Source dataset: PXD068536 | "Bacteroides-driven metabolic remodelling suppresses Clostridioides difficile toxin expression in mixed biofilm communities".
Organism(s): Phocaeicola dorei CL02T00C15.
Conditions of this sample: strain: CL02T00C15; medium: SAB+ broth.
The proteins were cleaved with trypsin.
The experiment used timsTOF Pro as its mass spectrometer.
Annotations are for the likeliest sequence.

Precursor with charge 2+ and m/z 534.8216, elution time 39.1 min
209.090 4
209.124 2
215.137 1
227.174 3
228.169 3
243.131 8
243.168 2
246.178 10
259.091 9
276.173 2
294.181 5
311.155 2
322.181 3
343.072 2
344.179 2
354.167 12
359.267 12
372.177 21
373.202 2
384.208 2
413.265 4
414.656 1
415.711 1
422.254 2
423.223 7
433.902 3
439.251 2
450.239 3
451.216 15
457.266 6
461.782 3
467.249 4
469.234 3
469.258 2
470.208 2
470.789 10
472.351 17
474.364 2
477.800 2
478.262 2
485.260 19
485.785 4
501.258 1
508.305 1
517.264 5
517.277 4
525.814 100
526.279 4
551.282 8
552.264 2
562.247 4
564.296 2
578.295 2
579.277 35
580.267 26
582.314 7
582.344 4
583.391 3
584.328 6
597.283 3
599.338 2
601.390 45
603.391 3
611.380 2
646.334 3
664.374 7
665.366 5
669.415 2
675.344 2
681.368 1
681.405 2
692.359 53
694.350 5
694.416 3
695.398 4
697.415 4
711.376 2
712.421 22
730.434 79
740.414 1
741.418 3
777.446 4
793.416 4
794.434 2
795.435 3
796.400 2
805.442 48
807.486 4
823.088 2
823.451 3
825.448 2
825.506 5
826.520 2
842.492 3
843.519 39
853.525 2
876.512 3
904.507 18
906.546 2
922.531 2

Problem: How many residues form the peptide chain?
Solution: Length: 9 residues.

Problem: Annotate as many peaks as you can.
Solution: 246.178 is y2+ +VK, 359.267 is y3+ +I, 472.351 is y4+ +I, 601.390 is y5+ +E, 730.434 is y6+ +E, 843.519 is y7+ +I, 470.789 is y8++ +P, 597.283 is b5+, 823.451 is b7+ +II, 922.531 is b8+ +V, 228.169 is y4-NH3++, 583.391 is y5-H2O+, 712.421 is y6-H2O+, 825.506 is y7-H2O+, 413.265 is y7-H2O++, 461.782 is y8-H2O++, 209.090 is b2-NH3+, 322.181 is b3-NH3+, 450.239 is b4-H2O+, 451.216 is b4-NH3+, 579.277 is b5-H2O+, 580.267 is b5-NH3+, 692.359 is b6-H2O+, 805.442 is b7-H2O+, 904.507 is b8-H2O+, 525.814 is precursor-H2O++, 215.137 is int. IE-CO, 227.174 is int. II, 243.131 is int. IE, 259.091 is int. EE, 354.167 is int. IEE-H2O, 372.177 is int. IEE, 485.260 is int. IEEI, 582.314 is int. PIEEI, 695.398 is int. PIEEII

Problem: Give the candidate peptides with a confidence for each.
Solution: QPIEEIIVK [secure, 99%]

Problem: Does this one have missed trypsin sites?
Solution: There are none.

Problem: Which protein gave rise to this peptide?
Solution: Choloylglycine hydrolase family protein (FSA04_01065, A0A5C6LJA1), residues 351 to 359; it is shared, with other genes numbering 1.

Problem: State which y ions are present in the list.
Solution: y2, y3, y4, y5, y6, y7 and y8.